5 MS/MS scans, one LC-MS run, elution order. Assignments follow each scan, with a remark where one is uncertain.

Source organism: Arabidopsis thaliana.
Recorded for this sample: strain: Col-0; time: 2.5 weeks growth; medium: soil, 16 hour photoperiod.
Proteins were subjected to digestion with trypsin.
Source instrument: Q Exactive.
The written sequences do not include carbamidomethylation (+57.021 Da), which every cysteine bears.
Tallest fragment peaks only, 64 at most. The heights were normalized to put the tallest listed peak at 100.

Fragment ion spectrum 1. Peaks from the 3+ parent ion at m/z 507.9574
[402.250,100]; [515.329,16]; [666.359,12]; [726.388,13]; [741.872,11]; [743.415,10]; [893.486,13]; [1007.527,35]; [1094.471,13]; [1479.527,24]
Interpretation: VIQHSTINNLGIGR 90%
Matched intensity: 81%; Residues the ladder does not order: V1-T6, G11-R14
Ion assignments: 402.250 [y4]; 515.329 [y5]; 666.359 [b6]; 726.388 [y7-NH3]; 743.415 [y7]; 893.486 [b8]; 1007.527 [b9]

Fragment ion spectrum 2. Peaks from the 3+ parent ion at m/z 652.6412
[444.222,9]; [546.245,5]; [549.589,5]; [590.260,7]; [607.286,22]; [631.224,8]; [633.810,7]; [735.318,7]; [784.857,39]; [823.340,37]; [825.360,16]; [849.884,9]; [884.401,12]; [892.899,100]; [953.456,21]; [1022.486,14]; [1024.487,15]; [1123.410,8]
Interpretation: AVSETSDELAKW[+31.9898]YGPDR 40%
Ion assignments: 444.222 [y4]; 590.260 [y5-NH3]; 607.286 [y5]; 633.810 [y10^2]; 825.360 [y6]; 849.884 [y14^2]; 884.401 [y15-H2O^2]; 953.456 [y7]; 1024.487 [y8]

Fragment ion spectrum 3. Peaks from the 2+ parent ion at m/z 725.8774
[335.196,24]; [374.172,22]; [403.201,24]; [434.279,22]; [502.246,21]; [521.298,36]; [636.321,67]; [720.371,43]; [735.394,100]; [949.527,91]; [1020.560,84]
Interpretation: GPEFATIVN[+0.9840]SVTSK 90%
Matched intensity: 79%; Residues the ladder does not order: G1-F4, T6-I7, S10-V11, T12-K14
Ion assignments: 335.196 [y3]; 374.172 [internal-PEF]; 521.298 [y5]; 636.321 [y6]; 735.394 [y7]; 949.527 [y9]; 1020.560 [y10]

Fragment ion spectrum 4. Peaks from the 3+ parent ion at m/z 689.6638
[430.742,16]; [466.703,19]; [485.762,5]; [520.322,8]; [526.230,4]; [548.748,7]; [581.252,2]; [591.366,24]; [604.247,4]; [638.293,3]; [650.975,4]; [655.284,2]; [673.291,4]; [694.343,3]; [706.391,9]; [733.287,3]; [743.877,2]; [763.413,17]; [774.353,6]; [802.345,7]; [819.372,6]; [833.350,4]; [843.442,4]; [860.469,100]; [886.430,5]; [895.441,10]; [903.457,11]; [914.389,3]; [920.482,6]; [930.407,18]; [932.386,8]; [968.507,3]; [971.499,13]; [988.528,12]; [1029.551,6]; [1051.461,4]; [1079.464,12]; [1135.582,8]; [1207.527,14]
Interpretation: VCPSHVLDFQPGDAFVVR with an aluminium ion in place of three protons (+23.958 Da) (unlocalised) 90%
Ion assignments: 430.742 [y8^2]; 466.703 [b8^2]; 485.762 [y9-H2O^2]; 520.322 [y4]; 581.252 [b5]; 591.366 [y5]; 673.291 [internal-PSHVLD[+23.9581]]; 694.343 [y12^2]; 706.391 [y6]; 743.877 [y13^2]; 763.413 [y7]; 843.442 [y8-NH3]; 860.469 [y8]; 895.441 [y16-H2O^2]; 914.389 [b8-H2O]; 932.386 [b8]; 971.499 [y9-NH3]; 988.528 [y9]; 1079.464 [b9]; 1135.582 [y10]; 1207.527 [b10]

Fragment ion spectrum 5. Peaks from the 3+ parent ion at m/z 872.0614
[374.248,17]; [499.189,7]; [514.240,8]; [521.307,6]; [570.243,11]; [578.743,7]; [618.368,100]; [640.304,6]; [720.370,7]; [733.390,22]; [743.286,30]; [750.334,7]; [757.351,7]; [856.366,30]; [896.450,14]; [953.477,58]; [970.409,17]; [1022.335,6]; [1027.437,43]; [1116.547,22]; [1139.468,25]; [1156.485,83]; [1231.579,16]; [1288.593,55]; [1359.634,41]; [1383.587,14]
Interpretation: SEIPEYLNGEVAGDYGYDPFGLGK, carrying an aluminium ion in place of three protons (+23.958 Da) at an undetermined site 90%
Ion assignments: 521.307 [y5]; 618.368 [y6]; 733.390 [y7]; 743.286 [b6]; 856.366 [b7]; 896.450 [y8]; 953.477 [y9]; 970.409 [b8]; 1027.437 [b9]; 1116.547 [y10]; 1139.468 [b10-NH3]; 1156.485 [b10]; 1231.579 [y11]; 1288.593 [y12]; 1359.634 [y13]; 1383.587 [b13]